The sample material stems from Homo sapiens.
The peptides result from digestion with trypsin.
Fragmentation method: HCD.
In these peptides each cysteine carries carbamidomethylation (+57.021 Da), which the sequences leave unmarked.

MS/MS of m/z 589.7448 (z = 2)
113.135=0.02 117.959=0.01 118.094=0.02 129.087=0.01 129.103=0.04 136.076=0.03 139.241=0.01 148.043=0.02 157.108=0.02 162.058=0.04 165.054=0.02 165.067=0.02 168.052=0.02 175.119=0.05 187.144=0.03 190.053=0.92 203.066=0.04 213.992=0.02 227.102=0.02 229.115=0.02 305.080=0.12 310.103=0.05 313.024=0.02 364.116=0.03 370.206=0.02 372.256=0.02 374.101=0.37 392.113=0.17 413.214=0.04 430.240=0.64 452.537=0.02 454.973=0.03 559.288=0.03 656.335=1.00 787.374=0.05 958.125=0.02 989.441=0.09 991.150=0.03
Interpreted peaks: y1 +R (175.119), y4 +PAS (430.240), y5 +E (559.288), y6 +P (656.335), y7 +M (787.374), y9 +DS (989.441), b1 +(ac)-M(ox) (190.053), b2 +D (305.080), b3 +S (392.113), y1-18 (157.108), y4-17 (413.214), b3-18 (374.101), a1 (162.058), a3 (364.116), DS internal (203.066), PE internal (227.102)
Possible identities:
  (ac)-M(ox)DSMPEPASR - 99%
Mods: acetylation on the N-terminus and oxidation on M1; Calculated mass: 1177.4744 Da; Bond coverage: 7 of 9; Source protein: Protein canopy homolog 3 (CNPY3, Q9BT09)